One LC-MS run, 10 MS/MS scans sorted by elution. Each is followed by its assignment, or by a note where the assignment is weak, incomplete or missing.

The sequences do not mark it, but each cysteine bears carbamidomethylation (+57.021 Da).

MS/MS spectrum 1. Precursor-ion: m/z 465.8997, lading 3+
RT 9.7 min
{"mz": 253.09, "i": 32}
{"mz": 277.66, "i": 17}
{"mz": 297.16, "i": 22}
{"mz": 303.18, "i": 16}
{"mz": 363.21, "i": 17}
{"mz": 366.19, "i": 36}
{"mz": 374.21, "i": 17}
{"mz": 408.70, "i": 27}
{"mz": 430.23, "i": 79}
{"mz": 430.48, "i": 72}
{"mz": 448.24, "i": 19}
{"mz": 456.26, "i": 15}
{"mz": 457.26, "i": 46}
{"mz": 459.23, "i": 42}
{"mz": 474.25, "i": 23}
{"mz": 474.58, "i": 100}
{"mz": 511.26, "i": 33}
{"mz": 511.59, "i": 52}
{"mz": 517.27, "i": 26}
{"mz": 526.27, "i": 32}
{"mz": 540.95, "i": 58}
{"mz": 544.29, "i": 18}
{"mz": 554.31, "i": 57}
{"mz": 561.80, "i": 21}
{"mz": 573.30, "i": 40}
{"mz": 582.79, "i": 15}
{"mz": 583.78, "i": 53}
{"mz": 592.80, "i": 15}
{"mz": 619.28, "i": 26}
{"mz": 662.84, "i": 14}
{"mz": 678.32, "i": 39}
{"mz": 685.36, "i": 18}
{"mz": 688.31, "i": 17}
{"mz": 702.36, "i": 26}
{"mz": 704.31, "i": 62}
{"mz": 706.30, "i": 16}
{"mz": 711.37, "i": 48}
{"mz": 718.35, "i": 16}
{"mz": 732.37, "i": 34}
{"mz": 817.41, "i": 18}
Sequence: ASDPDDKLPPQGR
Estimated confidence: likely
Measured neutral mass: 1394.677 Da
Assigned peaks:
554.31 y5
457.26 y4
561.80 y10(2+)
277.66 y5(2+)
582.79 b11(2+)
662.84 y12(2+)

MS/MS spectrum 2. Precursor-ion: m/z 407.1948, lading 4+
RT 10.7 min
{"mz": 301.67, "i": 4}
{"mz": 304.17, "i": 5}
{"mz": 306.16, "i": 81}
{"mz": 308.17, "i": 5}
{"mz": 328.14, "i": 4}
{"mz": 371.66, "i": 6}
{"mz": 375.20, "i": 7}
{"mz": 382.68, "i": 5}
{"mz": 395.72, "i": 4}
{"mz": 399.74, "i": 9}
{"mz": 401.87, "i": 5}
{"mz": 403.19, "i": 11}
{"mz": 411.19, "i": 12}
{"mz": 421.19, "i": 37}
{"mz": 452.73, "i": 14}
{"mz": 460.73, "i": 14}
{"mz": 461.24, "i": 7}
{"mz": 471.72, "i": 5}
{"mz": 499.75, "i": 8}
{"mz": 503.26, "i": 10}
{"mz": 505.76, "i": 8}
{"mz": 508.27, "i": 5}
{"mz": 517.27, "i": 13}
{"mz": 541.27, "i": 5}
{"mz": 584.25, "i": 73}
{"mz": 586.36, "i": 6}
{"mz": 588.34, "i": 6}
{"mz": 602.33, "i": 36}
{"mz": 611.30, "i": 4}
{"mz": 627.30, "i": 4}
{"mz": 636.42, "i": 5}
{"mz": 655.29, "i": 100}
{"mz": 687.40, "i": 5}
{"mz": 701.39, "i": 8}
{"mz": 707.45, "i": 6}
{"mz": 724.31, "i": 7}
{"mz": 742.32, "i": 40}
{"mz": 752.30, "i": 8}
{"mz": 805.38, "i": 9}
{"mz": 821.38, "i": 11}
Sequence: unidentified
Measured neutral mass: 1624.750 Da

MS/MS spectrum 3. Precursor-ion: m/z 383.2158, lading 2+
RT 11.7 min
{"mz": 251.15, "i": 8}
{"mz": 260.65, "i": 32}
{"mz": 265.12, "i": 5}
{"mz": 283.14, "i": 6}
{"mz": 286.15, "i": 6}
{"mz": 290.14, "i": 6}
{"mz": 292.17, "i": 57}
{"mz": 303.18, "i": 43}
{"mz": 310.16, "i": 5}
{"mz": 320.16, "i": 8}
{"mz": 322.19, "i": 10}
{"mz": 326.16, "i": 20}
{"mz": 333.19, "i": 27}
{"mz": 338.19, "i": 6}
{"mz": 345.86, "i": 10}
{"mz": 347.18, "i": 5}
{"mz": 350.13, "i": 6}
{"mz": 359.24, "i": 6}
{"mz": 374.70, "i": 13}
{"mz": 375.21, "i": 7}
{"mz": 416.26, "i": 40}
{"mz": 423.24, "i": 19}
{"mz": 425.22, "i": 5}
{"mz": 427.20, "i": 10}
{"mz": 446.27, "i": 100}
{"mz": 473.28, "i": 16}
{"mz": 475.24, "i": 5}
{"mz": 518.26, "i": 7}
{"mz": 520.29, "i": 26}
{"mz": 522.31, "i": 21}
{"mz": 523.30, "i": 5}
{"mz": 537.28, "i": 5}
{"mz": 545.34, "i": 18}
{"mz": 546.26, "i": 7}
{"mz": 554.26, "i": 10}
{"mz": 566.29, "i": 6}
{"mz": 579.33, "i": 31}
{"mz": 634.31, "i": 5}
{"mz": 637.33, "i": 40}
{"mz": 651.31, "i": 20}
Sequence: unidentified
Measured neutral mass: 764.417 Da

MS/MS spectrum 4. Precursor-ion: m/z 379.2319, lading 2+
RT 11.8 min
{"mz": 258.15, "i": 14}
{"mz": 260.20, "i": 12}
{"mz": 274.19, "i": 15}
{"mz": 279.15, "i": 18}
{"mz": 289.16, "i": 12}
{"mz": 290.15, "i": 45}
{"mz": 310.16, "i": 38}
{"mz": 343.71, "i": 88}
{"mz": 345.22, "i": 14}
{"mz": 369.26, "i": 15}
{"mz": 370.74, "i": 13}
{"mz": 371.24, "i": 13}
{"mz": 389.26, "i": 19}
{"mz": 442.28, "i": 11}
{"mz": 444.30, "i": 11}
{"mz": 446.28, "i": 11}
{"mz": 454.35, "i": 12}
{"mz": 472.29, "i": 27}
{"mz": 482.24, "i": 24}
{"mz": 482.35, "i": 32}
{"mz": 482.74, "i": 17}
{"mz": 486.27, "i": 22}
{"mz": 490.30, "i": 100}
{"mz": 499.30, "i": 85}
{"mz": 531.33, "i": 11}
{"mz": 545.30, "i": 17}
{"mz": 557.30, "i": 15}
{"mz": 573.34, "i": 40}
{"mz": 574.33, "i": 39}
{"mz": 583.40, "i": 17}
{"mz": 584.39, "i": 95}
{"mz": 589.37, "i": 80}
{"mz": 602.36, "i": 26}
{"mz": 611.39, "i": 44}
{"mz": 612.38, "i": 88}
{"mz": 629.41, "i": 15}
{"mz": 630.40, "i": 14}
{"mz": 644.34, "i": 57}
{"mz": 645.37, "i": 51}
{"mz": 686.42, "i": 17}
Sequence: APVTTLR
Estimated confidence: likely
Measured neutral mass: 756.449 Da
Assigned peaks:
490.30 y4
343.71 y6(2+)
589.37 y5
472.29 y4-H2O
389.26 y3
686.42 y6
371.24 y3-H2O

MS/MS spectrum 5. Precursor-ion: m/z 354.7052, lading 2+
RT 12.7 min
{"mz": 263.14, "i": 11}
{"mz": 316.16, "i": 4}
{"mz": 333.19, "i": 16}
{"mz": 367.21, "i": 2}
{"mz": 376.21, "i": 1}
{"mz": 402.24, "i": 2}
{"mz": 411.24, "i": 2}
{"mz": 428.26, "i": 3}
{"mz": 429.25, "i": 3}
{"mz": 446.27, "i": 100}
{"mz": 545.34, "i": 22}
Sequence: no reliable match
Measured neutral mass: 707.396 Da

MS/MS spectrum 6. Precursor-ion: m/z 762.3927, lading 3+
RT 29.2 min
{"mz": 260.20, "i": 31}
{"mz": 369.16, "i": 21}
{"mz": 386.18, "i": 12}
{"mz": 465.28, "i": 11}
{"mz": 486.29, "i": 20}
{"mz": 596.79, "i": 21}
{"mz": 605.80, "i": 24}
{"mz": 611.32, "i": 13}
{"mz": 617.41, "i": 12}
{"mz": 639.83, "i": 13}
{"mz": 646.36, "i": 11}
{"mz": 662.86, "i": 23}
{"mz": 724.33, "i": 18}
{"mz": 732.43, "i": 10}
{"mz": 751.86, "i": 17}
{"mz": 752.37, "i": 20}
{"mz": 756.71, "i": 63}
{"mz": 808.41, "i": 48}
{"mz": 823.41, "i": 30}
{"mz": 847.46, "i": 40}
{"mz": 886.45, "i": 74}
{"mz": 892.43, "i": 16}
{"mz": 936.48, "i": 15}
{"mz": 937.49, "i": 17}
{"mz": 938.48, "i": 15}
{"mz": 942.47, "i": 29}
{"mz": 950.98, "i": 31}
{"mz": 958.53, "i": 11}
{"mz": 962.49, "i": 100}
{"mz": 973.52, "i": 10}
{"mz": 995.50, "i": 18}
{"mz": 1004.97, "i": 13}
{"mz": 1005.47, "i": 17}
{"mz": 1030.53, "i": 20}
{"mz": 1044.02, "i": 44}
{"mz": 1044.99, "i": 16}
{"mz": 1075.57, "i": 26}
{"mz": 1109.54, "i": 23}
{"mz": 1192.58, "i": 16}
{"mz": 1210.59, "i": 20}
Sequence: no reliable match
Measured neutral mass: 2284.156 Da

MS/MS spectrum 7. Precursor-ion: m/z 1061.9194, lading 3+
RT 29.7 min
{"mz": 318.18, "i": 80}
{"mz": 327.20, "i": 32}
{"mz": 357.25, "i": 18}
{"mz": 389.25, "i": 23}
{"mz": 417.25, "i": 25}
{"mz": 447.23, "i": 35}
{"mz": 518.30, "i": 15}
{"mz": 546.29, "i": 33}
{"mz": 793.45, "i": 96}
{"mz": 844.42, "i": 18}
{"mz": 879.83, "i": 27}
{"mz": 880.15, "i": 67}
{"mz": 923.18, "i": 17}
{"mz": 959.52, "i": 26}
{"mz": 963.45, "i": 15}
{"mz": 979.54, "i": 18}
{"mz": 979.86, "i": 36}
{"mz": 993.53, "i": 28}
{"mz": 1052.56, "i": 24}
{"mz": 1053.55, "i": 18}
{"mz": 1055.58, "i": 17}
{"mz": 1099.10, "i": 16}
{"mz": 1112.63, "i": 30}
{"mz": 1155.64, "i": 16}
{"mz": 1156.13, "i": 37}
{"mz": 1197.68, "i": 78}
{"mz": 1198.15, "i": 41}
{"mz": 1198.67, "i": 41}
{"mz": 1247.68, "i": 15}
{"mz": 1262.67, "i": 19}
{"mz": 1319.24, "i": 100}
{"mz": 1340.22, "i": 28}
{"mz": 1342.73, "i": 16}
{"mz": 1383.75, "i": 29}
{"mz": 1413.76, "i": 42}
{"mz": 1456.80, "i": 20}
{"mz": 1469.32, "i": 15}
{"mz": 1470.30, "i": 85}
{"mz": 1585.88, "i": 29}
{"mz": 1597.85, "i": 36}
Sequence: unassigned
Measured neutral mass: 3182.736 Da

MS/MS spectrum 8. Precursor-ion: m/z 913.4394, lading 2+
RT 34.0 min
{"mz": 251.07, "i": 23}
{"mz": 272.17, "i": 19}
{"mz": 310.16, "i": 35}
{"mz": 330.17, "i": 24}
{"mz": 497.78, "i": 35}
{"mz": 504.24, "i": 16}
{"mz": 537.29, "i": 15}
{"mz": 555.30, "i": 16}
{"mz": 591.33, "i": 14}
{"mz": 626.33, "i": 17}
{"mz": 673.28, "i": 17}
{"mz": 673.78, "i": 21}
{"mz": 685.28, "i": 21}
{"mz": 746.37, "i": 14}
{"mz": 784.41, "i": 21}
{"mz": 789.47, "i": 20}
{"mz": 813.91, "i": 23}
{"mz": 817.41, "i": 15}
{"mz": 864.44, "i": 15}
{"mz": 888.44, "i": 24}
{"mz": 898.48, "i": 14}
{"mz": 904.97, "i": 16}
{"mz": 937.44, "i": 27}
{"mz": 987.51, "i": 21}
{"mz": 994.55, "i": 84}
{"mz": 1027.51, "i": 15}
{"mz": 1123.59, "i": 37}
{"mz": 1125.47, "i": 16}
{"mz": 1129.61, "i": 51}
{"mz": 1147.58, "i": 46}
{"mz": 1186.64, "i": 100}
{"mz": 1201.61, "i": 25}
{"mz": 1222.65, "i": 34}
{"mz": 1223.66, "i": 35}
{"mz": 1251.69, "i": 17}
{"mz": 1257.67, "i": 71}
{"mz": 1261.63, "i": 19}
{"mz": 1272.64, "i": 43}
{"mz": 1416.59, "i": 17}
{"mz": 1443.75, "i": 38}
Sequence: none found
Measured neutral mass: 1824.864 Da
Several fragments fit a peptide of similar m/z: MMGHDLPDDLYGAVVEPLGHVSAASR, charge 3, m/z 913.11; its peaks: b6 685.28, y8 784.41, y10 994.55, y11 1123.59, b10 1125.47, y12 1222.65, b13 1416.59

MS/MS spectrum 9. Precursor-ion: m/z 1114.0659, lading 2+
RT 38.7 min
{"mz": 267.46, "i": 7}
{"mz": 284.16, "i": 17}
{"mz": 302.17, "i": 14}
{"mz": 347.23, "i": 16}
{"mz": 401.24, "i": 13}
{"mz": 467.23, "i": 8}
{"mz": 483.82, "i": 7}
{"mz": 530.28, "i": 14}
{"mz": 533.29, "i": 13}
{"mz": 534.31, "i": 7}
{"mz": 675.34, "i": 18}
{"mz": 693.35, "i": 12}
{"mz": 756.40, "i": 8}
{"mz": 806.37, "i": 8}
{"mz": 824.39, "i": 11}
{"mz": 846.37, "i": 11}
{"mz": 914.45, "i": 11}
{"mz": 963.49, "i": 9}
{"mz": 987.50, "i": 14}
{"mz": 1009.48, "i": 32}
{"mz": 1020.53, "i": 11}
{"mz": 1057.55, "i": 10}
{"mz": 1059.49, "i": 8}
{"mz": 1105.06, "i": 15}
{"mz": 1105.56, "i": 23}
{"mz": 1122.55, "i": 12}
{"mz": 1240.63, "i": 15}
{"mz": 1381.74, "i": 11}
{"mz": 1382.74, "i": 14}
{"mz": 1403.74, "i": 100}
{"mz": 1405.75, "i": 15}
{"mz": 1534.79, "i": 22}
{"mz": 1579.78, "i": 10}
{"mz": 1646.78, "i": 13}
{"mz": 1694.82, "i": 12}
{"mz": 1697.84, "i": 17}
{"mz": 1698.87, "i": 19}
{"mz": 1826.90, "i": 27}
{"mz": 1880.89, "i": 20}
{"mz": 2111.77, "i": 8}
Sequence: unknown
Measured neutral mass: 2226.117 Da

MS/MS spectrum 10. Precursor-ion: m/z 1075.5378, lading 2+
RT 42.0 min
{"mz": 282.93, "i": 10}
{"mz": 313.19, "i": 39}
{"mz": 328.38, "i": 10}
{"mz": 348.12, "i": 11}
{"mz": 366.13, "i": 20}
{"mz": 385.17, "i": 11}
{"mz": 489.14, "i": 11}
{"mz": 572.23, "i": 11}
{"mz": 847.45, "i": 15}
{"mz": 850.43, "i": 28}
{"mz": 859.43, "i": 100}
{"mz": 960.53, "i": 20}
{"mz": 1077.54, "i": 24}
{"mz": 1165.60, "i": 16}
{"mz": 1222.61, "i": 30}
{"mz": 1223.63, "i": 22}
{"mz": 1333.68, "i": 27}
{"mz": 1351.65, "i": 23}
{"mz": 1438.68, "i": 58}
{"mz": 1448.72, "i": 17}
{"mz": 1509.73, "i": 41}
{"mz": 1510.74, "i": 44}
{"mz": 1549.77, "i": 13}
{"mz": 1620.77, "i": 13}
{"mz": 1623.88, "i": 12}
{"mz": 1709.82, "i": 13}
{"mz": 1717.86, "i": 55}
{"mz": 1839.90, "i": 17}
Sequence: unidentified
Measured neutral mass: 2149.061 Da
Several fragments fit a peptide of similar m/z: NVVESLASEFDAMDIAAAAVK, charge 2, m/z 1076.03; its peaks: b3 313.19, y12 1222.61, y13 1351.65, y14 1438.68, y15 1509.73

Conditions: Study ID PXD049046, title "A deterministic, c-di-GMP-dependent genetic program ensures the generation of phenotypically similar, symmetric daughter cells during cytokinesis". This one is from Myxococcus xanthus. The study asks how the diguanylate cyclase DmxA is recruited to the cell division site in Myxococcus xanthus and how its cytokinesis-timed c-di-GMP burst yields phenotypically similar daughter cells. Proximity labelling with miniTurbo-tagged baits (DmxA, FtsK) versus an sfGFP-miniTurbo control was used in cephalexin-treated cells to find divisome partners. The proteins were cleaved with trypsin. MS instrument: Orbitrap Exploris 480 | fragmentation: HCD.